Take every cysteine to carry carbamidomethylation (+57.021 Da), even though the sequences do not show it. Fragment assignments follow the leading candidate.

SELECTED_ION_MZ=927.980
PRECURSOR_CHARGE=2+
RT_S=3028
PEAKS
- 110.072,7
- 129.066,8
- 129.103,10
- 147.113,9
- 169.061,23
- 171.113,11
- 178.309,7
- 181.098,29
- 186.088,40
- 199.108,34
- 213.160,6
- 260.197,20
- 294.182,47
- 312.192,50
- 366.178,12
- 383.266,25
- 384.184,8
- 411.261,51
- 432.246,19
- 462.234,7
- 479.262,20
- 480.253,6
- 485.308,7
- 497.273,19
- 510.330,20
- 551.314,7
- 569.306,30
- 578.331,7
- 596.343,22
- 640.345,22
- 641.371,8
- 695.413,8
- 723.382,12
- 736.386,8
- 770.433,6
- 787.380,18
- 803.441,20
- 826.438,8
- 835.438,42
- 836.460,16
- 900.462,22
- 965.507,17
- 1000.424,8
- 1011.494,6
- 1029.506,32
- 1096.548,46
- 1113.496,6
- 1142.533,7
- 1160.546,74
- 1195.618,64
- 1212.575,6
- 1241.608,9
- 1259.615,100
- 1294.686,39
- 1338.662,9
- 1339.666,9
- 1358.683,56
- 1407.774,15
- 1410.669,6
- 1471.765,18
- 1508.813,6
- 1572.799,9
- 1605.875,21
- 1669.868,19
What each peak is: y1 +K (147.113), y2 +L (260.197), y4 +GD (432.246), y5 +H (569.306), y6 +A (640.345), y7 +M(ox) (787.380), y8 +L (900.462), y9 +E (1029.506), y10 +M (1160.546), y11 +V (1259.615), y12 +V (1358.683), y13 +L (1471.765), y13++ (736.386), y15 +PT (1669.868), y15++ (835.438), b2 +GQ (186.088), b4 +PT (384.184), b5 +L (497.273), b6 +V (596.343), b7 +V (695.413), y1-H2O (129.103), y7-CH4SO (723.382), y8-CH4SO (836.460), y9-CH4SO (965.507), y9-H2O (1011.494), y10-CH4SO (1096.548), y10-H2O (1142.533), y11-CH4SO (1195.618), y11-H2O (1241.608), y12-CH4SO (1294.686), y13-CH4SO (1407.774), y14-CH4SO (1508.813), y15-CH4SO (1605.875), y15-CH4SO++ (803.441), b2-NH3 (169.061), b4-H2O (366.178), b5-H2O (479.262), b6-H2O (578.331), int(PT-CO) (171.113), int(PT-H2O) (181.098), int(PT) (199.108), int(LV) (213.160), int(PTL-H2O) (294.182), int(PTL) (312.192), int(PTLV) (411.261), int(PTLVV) (510.330), int(PTLVVM) (641.371), imm. H (110.072)
Best hit: GQPTLVVMELM(ox)AHGDLK (high)
Molecular formula: C80H135N21O25S2 | Matched intensity: 90% | Bond coverage: 13 of 16 | From protein: Insulin receptor (INSR, P06213) | Position in protein: 1096-1112 | Protein's organism: Homo sapiens | Precursor neutral mass: 1853.945 Da

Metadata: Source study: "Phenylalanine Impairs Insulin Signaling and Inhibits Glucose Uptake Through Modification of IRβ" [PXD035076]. Derived from Homo sapiens. Conditions of this sample: strain: HepG2; material: cells; genotype: ectopic expression of FLAG-tagged insulin receptor; extract: anti-FLAG immunoprecipitation of insulin receptor, on-bead trypsin digest. The proteins had been digested by trypsin. Instrument: Orbitrap Fusion Lumos, HCD.